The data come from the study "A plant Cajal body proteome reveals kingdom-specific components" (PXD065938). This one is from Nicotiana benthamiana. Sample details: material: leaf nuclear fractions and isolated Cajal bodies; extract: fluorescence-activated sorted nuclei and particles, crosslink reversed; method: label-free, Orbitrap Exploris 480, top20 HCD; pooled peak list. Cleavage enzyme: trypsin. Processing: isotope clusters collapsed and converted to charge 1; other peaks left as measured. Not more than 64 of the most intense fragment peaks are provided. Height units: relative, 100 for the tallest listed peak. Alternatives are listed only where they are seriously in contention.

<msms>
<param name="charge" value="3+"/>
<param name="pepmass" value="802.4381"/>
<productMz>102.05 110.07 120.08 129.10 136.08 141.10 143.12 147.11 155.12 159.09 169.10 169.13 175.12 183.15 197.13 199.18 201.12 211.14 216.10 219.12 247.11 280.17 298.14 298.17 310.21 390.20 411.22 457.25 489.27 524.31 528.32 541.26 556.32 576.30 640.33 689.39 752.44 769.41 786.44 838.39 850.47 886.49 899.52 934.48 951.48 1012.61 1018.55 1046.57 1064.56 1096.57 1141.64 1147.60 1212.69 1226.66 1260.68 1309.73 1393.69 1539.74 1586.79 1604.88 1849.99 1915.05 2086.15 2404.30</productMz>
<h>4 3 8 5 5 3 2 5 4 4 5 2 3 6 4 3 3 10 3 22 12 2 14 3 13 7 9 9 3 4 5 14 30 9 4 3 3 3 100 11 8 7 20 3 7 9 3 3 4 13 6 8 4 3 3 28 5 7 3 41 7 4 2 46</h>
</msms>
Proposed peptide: M(+15.99)VPLVPVTNEPT(+27.99)ALLPLSVNEK
Match confidence: strong
Mods: oxidation on M1 and formylation on T12
Theoretical neutral mass: 2404.2923 Da
Mass error: +0.1 ppm
Explained intensity: 65%
Protein: Uncharacterized protein LOC104213337 isoform X1 (LOC104213337, A0A1U7VGZ6)
Protein positions: 1904-1925
Observed mass: 2404.292 Da
Order not shown by the fragments: M1-V2, P3-L4, P6-V7, T8-E10, T12-A13, N20-E21
Peak assignments: {"786.44": "y7", "556.32": "b5", "1309.73": "y12", "219.12": "a2", "899.52": "y8", "541.26": "PVTNE internal", "298.14": "PT(+27.99)A internal", "1096.57": "b10", "310.21": "VPL internal", "247.11": "b2", "211.14": "PL internal", "457.25": "b4", "1012.61": "y9", "411.22": "PT(+27.99)AL internal", "576.30": "y5", "1849.99": "y17", "390.20": "y3", "183.15": "PL-CO internal", "147.11": "y1", "528.32": "a5", "129.10": "y1-H2O", "1212.69": "y11", "102.05": "immonium E", "197.13": "VP internal", "524.31": "PT(+27.99)ALL internal", "640.33": "PLSVNE internal", "489.27": "y4", "752.44": "b7", "298.17": "PVT internal", "216.10": "TN internal", "201.12": "VT internal", "769.41": "y7-NH3", "689.39": "y6", "280.17": "b3-CH4SO", "169.13": "VP-CO internal"}